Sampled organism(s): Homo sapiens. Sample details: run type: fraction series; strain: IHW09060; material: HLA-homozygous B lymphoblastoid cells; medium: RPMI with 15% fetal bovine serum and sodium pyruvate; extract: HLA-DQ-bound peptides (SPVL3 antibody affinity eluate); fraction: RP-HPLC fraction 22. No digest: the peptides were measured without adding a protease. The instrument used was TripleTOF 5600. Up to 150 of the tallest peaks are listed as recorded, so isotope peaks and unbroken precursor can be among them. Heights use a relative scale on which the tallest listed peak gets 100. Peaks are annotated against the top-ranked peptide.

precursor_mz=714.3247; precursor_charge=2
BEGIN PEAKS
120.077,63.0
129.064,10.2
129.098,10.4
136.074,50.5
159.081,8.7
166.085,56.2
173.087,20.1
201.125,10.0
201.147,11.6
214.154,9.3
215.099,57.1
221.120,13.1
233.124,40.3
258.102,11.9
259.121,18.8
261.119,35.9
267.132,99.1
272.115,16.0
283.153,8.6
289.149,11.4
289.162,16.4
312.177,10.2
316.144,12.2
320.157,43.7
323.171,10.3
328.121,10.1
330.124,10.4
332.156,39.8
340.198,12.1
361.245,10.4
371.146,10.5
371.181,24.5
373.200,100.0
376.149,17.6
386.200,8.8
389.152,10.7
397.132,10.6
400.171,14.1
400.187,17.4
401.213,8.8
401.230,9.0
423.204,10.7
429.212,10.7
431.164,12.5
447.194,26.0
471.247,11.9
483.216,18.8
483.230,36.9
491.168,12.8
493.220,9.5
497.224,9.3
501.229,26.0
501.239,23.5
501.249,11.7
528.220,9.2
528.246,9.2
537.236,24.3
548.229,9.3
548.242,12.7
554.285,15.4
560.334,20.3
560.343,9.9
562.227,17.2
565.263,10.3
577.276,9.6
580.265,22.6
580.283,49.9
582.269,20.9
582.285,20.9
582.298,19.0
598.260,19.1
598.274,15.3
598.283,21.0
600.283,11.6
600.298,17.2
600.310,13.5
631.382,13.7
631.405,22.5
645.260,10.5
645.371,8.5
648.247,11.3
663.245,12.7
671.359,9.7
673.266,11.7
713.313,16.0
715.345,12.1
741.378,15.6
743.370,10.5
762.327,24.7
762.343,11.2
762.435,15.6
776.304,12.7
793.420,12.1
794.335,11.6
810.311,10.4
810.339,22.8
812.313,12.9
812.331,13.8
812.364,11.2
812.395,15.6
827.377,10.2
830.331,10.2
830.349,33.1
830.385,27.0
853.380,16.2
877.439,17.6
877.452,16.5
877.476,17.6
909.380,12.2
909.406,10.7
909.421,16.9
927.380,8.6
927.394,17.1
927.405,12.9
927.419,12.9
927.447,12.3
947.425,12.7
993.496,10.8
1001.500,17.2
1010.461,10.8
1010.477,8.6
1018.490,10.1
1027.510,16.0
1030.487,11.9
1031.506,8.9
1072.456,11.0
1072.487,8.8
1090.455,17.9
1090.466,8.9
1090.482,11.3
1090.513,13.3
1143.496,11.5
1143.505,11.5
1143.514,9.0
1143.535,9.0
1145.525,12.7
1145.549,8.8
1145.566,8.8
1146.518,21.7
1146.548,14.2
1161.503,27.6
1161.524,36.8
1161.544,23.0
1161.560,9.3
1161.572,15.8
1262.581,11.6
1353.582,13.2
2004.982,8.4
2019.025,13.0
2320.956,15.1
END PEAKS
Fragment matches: 136.074 (imm Y), 166.085 (y1), 215.099 (b2), 267.132 (y2), 272.115 (b3), 316.144 (internal TVD), 320.157 (y3-H2O), 330.124 (internal VDD), 332.156 (internal PYA), 376.149 (internal DPY), 386.200 (internal VGQT), 400.187 (b4), 483.216 (b5-H2O), 483.230 (y4-H2O), 501.229 (b5), 501.239 (y4), 580.283 (y5-H2O), 582.285 (b6-H2O), 598.283 (y5), 600.298 (b6), 810.339 (y7-H2O), 812.331 (b8-H2O), 830.349 (b8), 909.380 (b9-H2O), 909.406 (y8-H2O), 927.405 (b9), 1010.461 (y9-H2O), 1072.456 (b10-H2O), 1090.482 (b10), 1143.496 (b11-H2O), 1161.503 (b11), 1262.581 (b12)
Best candidate: DVGQTVDDPYATF
Confidence: 99%
Elemental formula: C63H90N14O24 | Protein's organism: Homo sapiens | Neutral mass: 1426.635 Da